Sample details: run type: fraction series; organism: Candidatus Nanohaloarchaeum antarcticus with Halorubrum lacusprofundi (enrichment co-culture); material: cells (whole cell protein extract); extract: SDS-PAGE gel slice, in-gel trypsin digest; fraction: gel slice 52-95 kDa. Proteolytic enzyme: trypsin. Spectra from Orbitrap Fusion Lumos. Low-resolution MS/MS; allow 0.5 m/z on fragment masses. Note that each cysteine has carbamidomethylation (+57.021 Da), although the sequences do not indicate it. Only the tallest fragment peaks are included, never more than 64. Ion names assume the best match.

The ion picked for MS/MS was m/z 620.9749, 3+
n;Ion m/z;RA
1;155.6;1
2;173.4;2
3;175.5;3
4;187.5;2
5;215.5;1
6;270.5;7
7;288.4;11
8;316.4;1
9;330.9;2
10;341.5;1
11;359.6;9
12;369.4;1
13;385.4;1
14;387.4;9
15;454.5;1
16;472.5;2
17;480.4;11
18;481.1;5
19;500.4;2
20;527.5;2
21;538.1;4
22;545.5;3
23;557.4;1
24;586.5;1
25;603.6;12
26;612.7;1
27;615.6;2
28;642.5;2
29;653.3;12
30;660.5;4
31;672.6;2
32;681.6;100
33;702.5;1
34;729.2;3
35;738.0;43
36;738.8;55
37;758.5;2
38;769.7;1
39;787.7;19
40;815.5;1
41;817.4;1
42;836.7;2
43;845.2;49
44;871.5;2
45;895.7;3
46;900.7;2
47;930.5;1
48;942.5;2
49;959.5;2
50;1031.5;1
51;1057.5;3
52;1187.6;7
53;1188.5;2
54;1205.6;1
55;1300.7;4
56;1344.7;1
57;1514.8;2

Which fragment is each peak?
- b2, 173.4
- y1, 175.5
- b3-H2O, 270.5
- b3, 288.4
- y5++, 330.9
- b4, 387.4
- a5, 472.5
- y8++, 480.4
- y9++, 538.1
- y4, 545.5
- y10++, 603.6
- y11++, 653.3
- y5, 660.5
- y12++, 681.6
- y13-H2O++, 729.2
- y13++, 738.0
- y6-NH3, 758.5
- b8 or y14++, 787.7
- y15++, 845.2
- y16++, 895.7

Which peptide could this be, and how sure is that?
1. ATDVIGVMDALDDRVDR (confidence 0.99)

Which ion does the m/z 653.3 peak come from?
You are looking at y11++ at m/z 653.3, which corresponds to the last 11 residues (VMDALDDRVDR), charge 2+.

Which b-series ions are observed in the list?
b2, b3 and b4.